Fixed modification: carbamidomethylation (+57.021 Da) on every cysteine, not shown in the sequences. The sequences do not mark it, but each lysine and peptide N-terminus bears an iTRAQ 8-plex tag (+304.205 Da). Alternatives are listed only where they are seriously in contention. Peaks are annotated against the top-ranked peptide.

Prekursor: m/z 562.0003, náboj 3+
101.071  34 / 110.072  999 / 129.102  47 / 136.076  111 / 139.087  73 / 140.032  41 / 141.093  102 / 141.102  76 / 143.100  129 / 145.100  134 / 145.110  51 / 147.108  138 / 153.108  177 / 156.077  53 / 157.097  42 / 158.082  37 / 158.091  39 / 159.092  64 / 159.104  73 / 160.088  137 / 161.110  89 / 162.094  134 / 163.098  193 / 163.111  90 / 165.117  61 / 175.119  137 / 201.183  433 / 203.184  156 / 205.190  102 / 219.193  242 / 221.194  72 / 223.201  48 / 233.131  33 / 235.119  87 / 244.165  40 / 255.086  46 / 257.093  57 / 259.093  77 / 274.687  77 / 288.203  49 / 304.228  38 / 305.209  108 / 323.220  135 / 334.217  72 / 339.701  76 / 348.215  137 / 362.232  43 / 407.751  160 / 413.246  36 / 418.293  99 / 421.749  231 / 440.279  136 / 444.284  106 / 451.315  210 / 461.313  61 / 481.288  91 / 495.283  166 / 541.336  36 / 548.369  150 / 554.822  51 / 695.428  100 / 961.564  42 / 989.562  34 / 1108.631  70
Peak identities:
110.072  imm H
274.687  y2++
305.209  intact tag
339.701  b3-NH3++
348.215  b3++
421.749  b4++
451.315  y1+
461.313  b1+
495.283  b5++
541.336  b2-NH3+
548.369  y2+
695.428  b3+
961.564  a5+
989.562  b5+
Possible identities:
  RPHFFFPK (prob. 95%)
Monoisotopic mass: 1682.9870 Da
Share of listed intensity explained: 34%
Cleavages seen: 6 of 7
From protein: Clusterin (CLU, P10909)
Position in protein: 215-222
Order not fixed by the main ion series: P2-H3

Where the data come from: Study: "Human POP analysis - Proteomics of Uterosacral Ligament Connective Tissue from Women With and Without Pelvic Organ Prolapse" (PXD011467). The sample under study is from Homo sapiens. Recorded for this sample: material: uterosacral ligament connective tissue. Digestion enzyme: trypsin. Instrument of acquisition: Q Exactive.